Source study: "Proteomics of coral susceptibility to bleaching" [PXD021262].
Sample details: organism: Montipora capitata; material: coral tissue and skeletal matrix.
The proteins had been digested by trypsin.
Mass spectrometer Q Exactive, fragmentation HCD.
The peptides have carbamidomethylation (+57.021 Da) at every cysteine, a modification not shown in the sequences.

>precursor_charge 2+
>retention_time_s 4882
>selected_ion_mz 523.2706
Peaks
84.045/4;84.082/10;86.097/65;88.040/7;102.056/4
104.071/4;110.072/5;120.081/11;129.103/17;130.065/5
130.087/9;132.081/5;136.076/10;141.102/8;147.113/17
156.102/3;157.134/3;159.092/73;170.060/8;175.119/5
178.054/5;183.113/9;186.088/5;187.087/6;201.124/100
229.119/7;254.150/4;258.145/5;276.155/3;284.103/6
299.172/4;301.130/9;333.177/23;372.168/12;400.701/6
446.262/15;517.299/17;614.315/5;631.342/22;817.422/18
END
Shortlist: {"DLWNALGEK": "99%"}
Elemental formula: C47H72N12O15
Theoretical neutral mass: 1044.5240 Da
Cleavages seen: 7 of 8
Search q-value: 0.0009
Identified fragments: 84.045 -> imm E-H2O | 84.082 -> imm K-NH3 | 86.097 -> imm L/I | 88.040 -> a1 | 102.056 -> imm E | 129.103 -> y1-H2O | 130.087 -> y1-NH3 | 147.113 -> y1 | 159.092 -> imm W | 186.088 -> int NA | 201.124 -> a2 | 229.119 -> b2 | 258.145 -> y2-H2O | 276.155 -> y2 | 299.172 -> int NAL | 301.130 -> int WN | 333.177 -> y3 | 372.168 -> int WNA | 400.701 -> y7-NH3 2+ | 446.262 -> y4 | 517.299 -> y5 | 614.315 -> y6-NH3 | 631.342 -> y6 | 817.422 -> y7